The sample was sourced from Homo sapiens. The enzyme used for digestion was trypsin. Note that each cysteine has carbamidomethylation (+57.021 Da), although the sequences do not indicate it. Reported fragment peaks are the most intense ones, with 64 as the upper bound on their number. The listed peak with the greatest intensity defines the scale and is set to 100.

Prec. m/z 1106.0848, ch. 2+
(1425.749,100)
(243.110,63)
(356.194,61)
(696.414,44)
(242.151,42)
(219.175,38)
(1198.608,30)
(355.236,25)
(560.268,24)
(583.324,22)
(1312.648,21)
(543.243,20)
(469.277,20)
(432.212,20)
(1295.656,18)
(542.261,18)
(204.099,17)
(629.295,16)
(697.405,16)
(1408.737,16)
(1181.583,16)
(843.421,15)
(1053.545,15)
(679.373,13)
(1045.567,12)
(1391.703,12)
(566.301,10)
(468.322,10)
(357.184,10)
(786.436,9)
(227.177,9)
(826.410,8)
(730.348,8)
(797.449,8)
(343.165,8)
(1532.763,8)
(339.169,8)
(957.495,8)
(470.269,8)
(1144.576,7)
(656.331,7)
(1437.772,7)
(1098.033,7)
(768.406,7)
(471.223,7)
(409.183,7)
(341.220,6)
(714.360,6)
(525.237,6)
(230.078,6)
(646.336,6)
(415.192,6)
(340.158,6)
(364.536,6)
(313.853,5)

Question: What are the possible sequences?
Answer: {"NQILNLTTDNANILLQIDNA": 0.99}

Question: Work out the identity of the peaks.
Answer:
b13: 1425.749
b2: 243.110
b3: 356.194
b6: 696.414
QI internal: 242.151
b11: 1198.608
QIL internal: 355.236
y5: 560.268
b5: 583.324
b12: 1312.648
y5-NH3: 543.243
b4: 469.277
y4: 432.212
y12-H2O: 1295.656
y5-H2O: 542.261
y2: 204.099
b11-NH3: 1181.583
b6-NH3: 679.373
b5-NH3: 566.301
ILLQ internal: 468.322
y7: 786.436
IL internal: 227.177
b7: 797.449
IDN internal: 343.165
b3-NH3: 339.169
y6-NH3: 656.331
QIDN internal: 471.223
ILN internal: 341.220
DN internal: 230.078

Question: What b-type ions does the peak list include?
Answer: b2, b3, b4, b5, b6, b7, b11, b12 and b13.